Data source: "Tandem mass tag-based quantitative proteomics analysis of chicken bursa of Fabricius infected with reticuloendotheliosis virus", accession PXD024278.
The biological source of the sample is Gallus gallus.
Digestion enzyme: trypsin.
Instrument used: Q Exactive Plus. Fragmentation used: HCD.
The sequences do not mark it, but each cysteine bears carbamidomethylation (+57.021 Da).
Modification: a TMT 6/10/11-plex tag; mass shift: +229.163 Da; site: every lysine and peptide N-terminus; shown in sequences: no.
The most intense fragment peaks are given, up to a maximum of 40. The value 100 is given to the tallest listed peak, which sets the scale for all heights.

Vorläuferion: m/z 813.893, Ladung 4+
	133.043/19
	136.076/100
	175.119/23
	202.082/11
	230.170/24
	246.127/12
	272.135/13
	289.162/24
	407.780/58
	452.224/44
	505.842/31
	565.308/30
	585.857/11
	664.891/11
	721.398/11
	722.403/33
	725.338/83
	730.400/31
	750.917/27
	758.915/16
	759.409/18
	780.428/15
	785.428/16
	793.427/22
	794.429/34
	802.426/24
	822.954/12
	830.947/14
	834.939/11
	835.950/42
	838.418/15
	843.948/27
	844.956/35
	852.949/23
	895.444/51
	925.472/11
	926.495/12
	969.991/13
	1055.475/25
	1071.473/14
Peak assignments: no assignments
Candidates, best first: unidentified